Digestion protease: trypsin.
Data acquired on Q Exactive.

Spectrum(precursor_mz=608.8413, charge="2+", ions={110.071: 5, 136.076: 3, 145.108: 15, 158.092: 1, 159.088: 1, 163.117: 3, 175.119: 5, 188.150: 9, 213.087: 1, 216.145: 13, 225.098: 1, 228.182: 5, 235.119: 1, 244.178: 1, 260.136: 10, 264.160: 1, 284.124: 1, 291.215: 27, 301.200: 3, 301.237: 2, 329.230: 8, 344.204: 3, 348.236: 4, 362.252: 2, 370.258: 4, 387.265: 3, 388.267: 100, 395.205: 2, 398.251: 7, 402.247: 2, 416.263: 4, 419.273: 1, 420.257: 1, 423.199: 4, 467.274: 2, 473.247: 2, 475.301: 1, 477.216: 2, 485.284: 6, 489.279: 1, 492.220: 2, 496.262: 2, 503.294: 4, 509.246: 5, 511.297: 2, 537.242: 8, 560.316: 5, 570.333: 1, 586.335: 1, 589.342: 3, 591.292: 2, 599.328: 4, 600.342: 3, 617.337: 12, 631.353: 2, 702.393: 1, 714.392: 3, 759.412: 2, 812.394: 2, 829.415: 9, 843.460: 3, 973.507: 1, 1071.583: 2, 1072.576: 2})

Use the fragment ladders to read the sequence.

Precursor record: m/z 608.8413 | charge 2+ | neutral mass 1215.668 Da.

y ions in order from the C-terminus, measured from water plus a proton (19.018):
y1 291.215: +272.197 = K(+144.10)
y2 388.267: +97.052 = P
y4 600.342: +212.075 = a gap consistent with D + P
Mass difference, last y ion to MH+: 616.33 = residues not identified by this step

Stepping through the b ions from the N-terminus, beginning from a proton (1.007):
b1 216.145: +215.138 = A with the terminal +144.10
b2 329.230: +113.085 = L/I
b3 416.263: +87.033 = S
b4 503.294: +87.031 = S
b5 617.337: +114.043 = N
b6 714.392: +97.055 = P
b7 829.415: +115.023 = D
What is left from the last b ion to MH+ less water: 369.25 = a gap consistent with K(+144.10) + P

Matched peptide: [iTRAQ4plex]-ALSSNPDPK[iTRAQ4plex]. Calculated mass: 1215.670 Da. The masses do not tell L from I, so that choice is not read from the ladders.

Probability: 99%
Annotation: y2 = 388.267, y1 = 291.215, whole tag = 145.108, b1 = 216.145, b5 = 617.337, b7 = 829.415, a1 = 188.150, b2 = 329.230, b3-H2O = 398.251, b4-H2O = 485.284, b3 = 416.263, b5-H2O = 599.328, b4 = 503.294, y2-H2O = 370.258, a5 = 589.342, b6 = 714.392, y4 = 600.342, a2 = 301.237, b7-NH3 = 812.394, int PD = 213.087, a4 = 475.301